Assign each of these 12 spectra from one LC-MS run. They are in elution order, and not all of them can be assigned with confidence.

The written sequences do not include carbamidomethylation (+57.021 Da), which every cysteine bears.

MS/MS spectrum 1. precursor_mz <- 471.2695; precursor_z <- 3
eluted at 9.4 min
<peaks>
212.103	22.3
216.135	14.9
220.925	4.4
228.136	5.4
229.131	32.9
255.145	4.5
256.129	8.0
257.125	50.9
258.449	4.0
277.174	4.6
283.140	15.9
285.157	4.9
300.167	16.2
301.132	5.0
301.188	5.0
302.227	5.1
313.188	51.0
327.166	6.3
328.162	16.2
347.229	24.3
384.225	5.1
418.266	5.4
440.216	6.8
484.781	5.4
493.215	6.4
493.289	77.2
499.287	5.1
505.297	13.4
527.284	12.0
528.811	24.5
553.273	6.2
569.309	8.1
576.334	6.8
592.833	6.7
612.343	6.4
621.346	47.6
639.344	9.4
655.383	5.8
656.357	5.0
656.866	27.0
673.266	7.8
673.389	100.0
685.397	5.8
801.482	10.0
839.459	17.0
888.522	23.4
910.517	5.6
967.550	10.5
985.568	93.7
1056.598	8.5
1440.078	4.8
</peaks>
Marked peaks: 347.23 is y2 +K(lac)K, 418.27 is y3 +A, 505.30 is y4 +S, 576.33 is y5 +A, 673.39 is y6 +P, 801.48 is y7 +K, 888.52 is y8 +S, 985.57 is y9 +P, 493.29 is y9(2+), 1056.60 is y10 +A, 528.81 is y10(2+), 592.83 is y12(2+) +GA, 621.35 is y13(2+) +G, 656.87 is y14(2+) +A, 228.14 is b3 +VAG, 285.16 is b4 +G, 655.38 is y6-H2O, 656.36 is y6-NH3, 967.55 is y9-H2O, 484.78 is y9-NH3(2+), 612.34 is y13-H2O(2+), 216.14 is int. SK, 256.13 is int. APS, 257.13 is int. AGGA, 313.19 is int. PSK, 327.17 is int. AAPS, 384.23 is int. APSK, 527.28 is int. PASAK(lac)
Peptide matches:
1. VAGGAAPSKPASAK(lac)K (confidence 75%)

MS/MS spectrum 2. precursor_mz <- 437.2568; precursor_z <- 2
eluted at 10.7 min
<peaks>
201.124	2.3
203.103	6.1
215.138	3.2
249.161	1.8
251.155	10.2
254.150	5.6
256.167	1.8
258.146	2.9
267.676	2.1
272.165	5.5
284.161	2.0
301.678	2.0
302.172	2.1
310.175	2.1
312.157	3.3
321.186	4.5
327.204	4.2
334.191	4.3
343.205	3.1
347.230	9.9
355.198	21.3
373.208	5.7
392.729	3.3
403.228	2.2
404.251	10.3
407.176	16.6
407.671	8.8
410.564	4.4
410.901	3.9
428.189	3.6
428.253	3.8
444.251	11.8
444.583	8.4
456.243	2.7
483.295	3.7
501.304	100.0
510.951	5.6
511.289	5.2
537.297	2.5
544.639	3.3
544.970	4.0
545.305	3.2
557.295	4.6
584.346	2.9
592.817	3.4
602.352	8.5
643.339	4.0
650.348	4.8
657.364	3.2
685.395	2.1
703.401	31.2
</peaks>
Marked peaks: 347.23 is y2 +K(lac)K, 404.25 is y3 +G, 501.30 is y4 +P, 251.16 is y4(2+), 602.35 is y5 +T, 301.68 is y5(2+), 703.40 is y6 +T, 373.21 is b4, 483.30 is y4-H2O, 584.35 is y5-H2O, 685.40 is y6-H2O, 392.73 is y7-H2O(2+), 254.15 is b3-H2O, 355.20 is b4-H2O, 428.25 is p-H2O(2+), 201.12 is int. VT, 203.10 is int. TT, 258.15 is int. GK(lac), 284.16 is int. VTT-H2O, 302.17 is int. VTT, 456.24 is int. TPGK(lac)
Peptide matches:
1. AVTTPGK(lac)K (confidence 65%)
2. AVTTPGKK(lac) (confidence 10%)
These differ only in where the modification sits.

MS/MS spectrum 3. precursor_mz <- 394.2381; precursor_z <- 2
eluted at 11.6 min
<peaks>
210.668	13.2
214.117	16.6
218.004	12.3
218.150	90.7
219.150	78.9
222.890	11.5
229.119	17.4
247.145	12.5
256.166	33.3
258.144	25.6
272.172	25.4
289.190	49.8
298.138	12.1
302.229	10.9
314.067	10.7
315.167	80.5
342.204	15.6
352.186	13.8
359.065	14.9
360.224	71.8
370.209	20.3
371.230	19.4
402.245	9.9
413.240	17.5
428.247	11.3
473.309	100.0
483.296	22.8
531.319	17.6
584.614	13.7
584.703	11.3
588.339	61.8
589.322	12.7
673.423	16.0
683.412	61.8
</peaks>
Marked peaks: 218.15 is y2 +AK, 289.19 is y3 +A, 360.22 is y4 +A, 473.31 is y5 +L, 673.42 is y6 +K(lac), 315.17 is b2 +NK(lac), 428.25 is b3 +L, 298.14 is b2-NH3, 214.12 is int. AAA, 256.17 is int. LAA
Peptide matches:
1. NK(lac)LAAAK (confidence 65%)
2. NK(lac)IAAAK (confidence 25%)
The sequence fits with Ile and with Leu.

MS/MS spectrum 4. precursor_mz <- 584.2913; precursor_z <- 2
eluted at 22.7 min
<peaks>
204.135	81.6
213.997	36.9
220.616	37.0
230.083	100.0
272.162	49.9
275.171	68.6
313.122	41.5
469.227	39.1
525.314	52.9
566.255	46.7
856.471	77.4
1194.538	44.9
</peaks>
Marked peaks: 204.14 is y2 +GK, 275.17 is y3 +A, 525.31 is y5 +HL, 856.47 is y7 +K(lac)M, 313.12 is b4-NH3(2+), 469.23 is int. K(lac)MH
Peptide matches:
1. YM(ox)K(lac)MHLAGK at M+1 (confidence 75%)

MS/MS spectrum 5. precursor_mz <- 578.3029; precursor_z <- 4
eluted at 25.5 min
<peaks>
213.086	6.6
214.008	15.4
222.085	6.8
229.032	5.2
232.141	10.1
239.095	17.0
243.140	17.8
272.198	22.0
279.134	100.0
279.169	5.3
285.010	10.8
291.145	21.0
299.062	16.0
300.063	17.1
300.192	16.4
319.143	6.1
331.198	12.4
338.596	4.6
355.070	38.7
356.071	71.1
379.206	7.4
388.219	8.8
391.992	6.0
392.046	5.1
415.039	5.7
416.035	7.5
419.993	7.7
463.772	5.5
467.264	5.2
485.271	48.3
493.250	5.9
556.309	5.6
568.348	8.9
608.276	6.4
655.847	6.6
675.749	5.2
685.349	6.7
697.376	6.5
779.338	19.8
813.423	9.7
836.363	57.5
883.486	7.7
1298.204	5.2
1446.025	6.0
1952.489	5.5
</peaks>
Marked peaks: 331.20 is y3 +PSK, 388.22 is y4 +G, 485.27 is y5 +P, 243.14 is y5(2+), 556.31 is y6 +A, 685.35 is y7 +E, 568.35 is b5, 697.38 is b6 +E, 883.49 is b8 +SV, 655.85 is b12(2+), 813.42 is b15(2+) +VSE, 467.26 is y5-H2O
Peptide matches:
1. K(lac)PKAAESVSKPDVSEEAPGPSK (confidence 20%)
2. KPK(lac)AAESVSKPDVSEEAPGPSK (confidence 15%)
These differ only in where the modification sits.

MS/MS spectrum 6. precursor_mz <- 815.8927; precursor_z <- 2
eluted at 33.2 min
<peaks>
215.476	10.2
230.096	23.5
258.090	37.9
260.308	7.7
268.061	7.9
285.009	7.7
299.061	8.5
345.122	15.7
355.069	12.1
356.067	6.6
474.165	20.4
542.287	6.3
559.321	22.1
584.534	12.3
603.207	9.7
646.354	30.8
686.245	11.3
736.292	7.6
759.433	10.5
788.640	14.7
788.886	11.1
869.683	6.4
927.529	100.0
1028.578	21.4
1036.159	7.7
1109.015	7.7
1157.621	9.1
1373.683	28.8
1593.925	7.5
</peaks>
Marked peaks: 559.32 is y4, 646.35 is y5 +S, 759.43 is y6 +I, 927.53 is y8 +PA, 1028.58 is y9 +T, 1157.62 is y10 +E, 1373.68 is y12 +SE, 258.09 is b2 +PC, 345.12 is b3 +S, 474.17 is b4 +E, 603.21 is b5 +E, 542.29 is y4-NH3, 686.25 is b6-H2O, 230.10 is a2
Peptide matches:
1. PCSEETPAISPSK(lac)R (confidence 90%)
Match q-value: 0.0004 | Order not shown by the fragments: P1-C2, P7-A8, P11-R14

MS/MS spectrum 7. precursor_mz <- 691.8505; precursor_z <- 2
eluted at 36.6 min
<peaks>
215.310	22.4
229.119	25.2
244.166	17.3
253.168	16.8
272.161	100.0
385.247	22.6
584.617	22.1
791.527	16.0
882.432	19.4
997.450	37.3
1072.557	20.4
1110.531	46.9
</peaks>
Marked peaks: 882.43 is y8, 997.45 is y9 +D, 1110.53 is y10 +L, 272.16 is b2 +AK(lac), 385.25 is b3 +L, 244.17 is a2, 229.12 is int. LD
Peptide matches:
1. AK(lac)LDSSETTMVK at M+1 (confidence 40%)

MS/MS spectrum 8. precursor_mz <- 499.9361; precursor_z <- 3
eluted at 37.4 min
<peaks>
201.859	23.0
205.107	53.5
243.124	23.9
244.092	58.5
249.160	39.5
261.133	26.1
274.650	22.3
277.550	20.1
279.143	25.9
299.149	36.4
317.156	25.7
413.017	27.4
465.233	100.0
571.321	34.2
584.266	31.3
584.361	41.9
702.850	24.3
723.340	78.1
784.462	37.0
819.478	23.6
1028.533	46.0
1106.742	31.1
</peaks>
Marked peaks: 784.46 is y6, 1028.53 is y8 +ED, 571.32 is y9(2+) +L, 244.09 is b3 +AGD
Peptide matches:
1. AGDLLEDSPK(lac)RPK (confidence 35%)

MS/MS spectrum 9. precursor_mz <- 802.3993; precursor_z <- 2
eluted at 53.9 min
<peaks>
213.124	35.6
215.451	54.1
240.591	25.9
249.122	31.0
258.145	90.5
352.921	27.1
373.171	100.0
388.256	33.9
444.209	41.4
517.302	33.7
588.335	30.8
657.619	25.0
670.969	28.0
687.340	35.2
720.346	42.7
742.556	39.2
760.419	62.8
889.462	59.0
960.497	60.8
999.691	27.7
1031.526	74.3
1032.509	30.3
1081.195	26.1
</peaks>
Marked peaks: 388.26 is y4, 517.30 is y5 +E, 588.34 is y6 +A, 760.42 is y8 +AT, 889.46 is y9 +E, 960.50 is y10 +A, 258.15 is b2 +GK(lac), 373.17 is b3 +D, 444.21 is b4 +A
Peptide matches:
1. GK(lac)DAEAAEATAEGALK (confidence 75%)

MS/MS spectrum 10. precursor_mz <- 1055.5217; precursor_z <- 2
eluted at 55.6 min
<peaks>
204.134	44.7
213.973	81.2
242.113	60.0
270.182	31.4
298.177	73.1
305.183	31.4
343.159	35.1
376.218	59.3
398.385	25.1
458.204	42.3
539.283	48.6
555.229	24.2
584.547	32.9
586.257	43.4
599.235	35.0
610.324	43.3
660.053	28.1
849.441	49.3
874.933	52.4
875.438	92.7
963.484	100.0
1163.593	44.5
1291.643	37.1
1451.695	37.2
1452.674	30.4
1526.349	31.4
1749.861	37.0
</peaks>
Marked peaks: 204.13 is y2 +GK, 305.18 is y3 +T, 376.22 is y4 +A, 539.28 is y5 +Y, 610.32 is y6 +A, 849.44 is y9 +PAA, 963.48 is y11 +GG, 1163.59 is y13 +SL, 1291.64 is y14 +Q, 1451.70 is y15 +C, 874.93 is y17(2+) +PK(lac), 242.11 is b3-H2O, 343.16 is b4-H2O, 270.18 is int. PK(lac)-CO, 298.18 is int. PK(lac), 458.20 is int. PK(lac)C, 875.44 is y17(2+) iso1
Peptide matches:
1. STATPK(lac)CQSLGGPAAAYATGK at M+1 (confidence 90%)
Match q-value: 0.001 | Order not shown by the fragments: S1-T4, P5-K6, S9-L10, P13-A15, G20-K21

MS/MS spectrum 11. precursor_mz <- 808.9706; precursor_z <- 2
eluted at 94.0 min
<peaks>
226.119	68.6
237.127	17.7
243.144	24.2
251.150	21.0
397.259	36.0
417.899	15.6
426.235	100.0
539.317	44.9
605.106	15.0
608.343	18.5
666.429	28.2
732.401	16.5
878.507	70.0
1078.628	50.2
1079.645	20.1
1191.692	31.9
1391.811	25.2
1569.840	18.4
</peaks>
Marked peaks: 397.26 is y3 +HLK, 666.43 is y6 +VGL, 878.51 is y8 +PD, 1078.63 is y10 +SI, 1191.69 is y11 +I, 1391.81 is y12 +K(lac), 226.12 is b2 +PQ, 426.24 is b3 +K(lac), 539.32 is b4 +I, 608.34 is b5-H2O, 251.15 is int. LH
Peptide matches:
1. PQK(lac)ISIPDVGLHLK (confidence 40%)

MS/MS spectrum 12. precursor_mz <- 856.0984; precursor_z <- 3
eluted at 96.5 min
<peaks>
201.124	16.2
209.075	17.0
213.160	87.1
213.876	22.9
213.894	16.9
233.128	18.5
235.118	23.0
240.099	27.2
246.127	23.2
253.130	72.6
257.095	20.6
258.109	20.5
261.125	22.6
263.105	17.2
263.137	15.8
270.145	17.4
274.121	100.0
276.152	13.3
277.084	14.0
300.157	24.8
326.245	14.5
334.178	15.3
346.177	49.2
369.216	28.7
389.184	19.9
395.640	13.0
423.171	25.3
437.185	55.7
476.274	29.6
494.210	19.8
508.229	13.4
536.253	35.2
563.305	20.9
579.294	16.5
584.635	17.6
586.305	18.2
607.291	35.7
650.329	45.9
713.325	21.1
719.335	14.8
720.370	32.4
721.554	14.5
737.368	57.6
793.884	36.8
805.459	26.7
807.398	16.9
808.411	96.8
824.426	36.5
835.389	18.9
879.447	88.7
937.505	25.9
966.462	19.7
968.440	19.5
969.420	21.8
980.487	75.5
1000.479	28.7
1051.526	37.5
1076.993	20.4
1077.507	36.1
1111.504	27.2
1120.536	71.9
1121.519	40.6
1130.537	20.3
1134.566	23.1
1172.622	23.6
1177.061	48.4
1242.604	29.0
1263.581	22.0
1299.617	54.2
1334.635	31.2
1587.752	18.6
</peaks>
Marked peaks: 713.33 is y7, 1000.48 is y9 +SK(lac), 1242.60 is y11 +IE, 1299.62 is y12 +G, 1076.99 is y19(2+), 1120.54 is y20(2+) +S, 1177.06 is y21(2+) +I, 213.16 is b2 +VL, 326.25 is b3 +I, 389.18 is y4-NH3, 1111.50 is y10-H2O, 968.44 is y17-NH3(2+)
Peptide matches:
1. VLISSLQDCLHGIESK(lac)SYGSGSR at M+1 (confidence 40%)

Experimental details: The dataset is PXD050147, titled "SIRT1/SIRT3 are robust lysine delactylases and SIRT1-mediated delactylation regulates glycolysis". Biological source: Homo sapiens. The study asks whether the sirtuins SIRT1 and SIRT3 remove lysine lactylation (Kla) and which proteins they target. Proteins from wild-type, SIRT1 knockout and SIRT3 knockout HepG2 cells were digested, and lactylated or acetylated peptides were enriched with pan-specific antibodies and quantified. HepG2 cell lysates were digested in solution with trypsin. Peptides were enriched with pan anti-Kla or pan anti-Kac antibody beads in NETN buffer, eluted with 0.1% TFA, and analysed label-free on a Q Exactive HF. The sample: strain: HepG2; material: cells; health: hepatoblastoma; genotype: SIRT1 knockout; extract: lysine lactylation peptide enrichment (pan anti-Kla). Protease for the digest: trypsin. Acquisition: HCD on Q Exactive HF.